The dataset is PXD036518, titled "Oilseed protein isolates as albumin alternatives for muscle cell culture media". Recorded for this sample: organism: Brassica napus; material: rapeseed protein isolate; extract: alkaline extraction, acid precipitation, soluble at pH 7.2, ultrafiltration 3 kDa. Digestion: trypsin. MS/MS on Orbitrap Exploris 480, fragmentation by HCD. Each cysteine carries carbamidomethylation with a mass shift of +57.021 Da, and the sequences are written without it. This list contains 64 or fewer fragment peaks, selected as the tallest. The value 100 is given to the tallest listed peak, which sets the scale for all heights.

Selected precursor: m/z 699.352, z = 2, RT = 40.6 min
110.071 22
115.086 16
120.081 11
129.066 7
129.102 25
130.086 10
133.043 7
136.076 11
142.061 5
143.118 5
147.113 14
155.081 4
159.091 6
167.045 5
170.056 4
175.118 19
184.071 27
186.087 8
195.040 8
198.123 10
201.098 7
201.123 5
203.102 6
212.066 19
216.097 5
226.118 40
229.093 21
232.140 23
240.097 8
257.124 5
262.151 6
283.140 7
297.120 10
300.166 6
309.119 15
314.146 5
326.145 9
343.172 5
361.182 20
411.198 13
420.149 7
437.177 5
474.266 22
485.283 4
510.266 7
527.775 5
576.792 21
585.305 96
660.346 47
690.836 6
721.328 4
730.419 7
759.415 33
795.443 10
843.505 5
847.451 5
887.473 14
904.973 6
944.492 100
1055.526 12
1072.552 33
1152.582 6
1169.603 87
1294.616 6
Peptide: NNPQGQVWIEGR
Posterior probability: 0.99
Next best: n/a
Modifications: none
Calculated monoisotopic mass: 1396.6848 Da
Bond coverage: 10 of 11
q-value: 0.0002
Observed mass: 1396.689 Da
Specificity: one end was not made by the enzyme
Order not shown by the fragments: none
Interpreted peaks: 175.12 is y1, 232.14 is y2, 361.18 is y3, 474.27 is y4, 660.35 is y5, 759.42 is y6, 887.47 is y7, 944.49 is y8, 1072.55 is y9, 1169.60 is y10, 585.31 is y10++, 229.09 is b2, 326.15 is b3, 343.17 is y3-H2O, 1055.53 is y9-NH3, 527.78 is y9-H2O++, 1152.58 is y10-NH3, 576.79 is y10-NH3++, 212.07 is b2-NH3, 309.12 is b3-NH3, 437.18 is b4-NH3, 721.33 is b7-NH3, 201.10 is a2, 690.84 is precursor-NH3++, 186.09 is internal-QG, 198.12 is internal-PQ-CO, 226.12 is internal-PQ, 283.14 is internal-PQG, 314.15 is internal-QGQ, 411.20 is internal-PQGQ, 510.27 is internal-PQGQV, 159.09 is Imm-W